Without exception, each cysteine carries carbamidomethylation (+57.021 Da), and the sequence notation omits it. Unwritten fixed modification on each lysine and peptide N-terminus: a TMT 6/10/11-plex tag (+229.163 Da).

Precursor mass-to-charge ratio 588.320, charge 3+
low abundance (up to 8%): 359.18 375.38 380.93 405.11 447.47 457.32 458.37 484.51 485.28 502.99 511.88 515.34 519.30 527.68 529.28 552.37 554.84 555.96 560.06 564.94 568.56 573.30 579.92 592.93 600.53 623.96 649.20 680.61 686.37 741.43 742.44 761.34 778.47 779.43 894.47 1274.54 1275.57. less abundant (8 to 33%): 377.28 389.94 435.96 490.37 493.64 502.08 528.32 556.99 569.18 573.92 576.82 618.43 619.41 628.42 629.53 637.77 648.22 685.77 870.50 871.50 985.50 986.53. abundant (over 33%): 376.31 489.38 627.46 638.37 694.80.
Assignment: NLAVNEDCELK [confident, 99%]
Modifications: only the fixed ones | Formula: C69[13C]8H129N17[15N]2O25S | Matched intensity: 63% | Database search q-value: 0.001 | Observed mass: 1761.938 Da
Ion assignments: 376.31 y1 | 377.28 y1 13C | 389.94 y4^2 | 435.96 b6^2 | 447.47 y5^2 | 457.32 b2 | 489.38 y2 | 490.37 y2 13C | 493.64 b7^2 | 511.88 y6^2 | 528.32 b3 | 529.28 b3 13C | 569.18 y7^2 | 573.30 b8^2 | 618.43 y3 | 619.41 y3 13C | 627.46 b4 | 637.77 b9^2 | 694.80 b10^2 | 741.43 b5 | 778.47 y4 | 870.50 b6 | 985.50 b7 | 1274.54 b9

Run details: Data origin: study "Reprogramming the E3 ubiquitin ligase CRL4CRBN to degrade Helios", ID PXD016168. Biological source: Homo sapiens. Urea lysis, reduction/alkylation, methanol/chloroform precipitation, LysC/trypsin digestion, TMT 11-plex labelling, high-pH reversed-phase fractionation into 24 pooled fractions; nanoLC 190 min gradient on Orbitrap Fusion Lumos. Recorded for this sample: run type: fraction series; strain: Jurkat; material: cells; health: T-cell acute lymphoblastic leukemia cell line; time: 4 hours; tmt channels: vehicle (DMSO) x3, ALV1 1 µM, ALV2 1 µM; fraction: 3. The protease here was trypsin. Instrument: Orbitrap Fusion Lumos (fragmentation by CID). MS2 resolution: low (0.5 m/z tolerance).